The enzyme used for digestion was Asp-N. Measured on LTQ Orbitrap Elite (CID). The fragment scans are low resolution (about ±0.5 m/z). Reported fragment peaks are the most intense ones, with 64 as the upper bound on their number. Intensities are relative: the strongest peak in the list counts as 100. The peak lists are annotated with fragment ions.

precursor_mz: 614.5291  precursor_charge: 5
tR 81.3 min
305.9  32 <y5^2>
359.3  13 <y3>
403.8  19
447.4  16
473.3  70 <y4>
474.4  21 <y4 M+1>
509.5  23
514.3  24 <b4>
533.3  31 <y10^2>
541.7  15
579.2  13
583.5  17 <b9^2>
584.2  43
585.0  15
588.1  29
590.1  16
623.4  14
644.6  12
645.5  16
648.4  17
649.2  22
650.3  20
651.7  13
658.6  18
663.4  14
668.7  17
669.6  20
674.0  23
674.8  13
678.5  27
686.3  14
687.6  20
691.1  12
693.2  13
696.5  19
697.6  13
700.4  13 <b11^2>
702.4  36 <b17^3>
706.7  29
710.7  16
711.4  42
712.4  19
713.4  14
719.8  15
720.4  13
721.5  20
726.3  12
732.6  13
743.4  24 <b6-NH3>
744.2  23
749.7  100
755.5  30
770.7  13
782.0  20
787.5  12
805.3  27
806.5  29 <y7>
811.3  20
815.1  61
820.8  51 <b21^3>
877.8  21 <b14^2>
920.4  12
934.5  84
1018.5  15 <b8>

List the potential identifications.
DIERVFEEFHPRVVIHTASPVHNLAR
Match confidence: 0.99

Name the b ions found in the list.
b4, b8, b9, b11, b14, b17 and b21.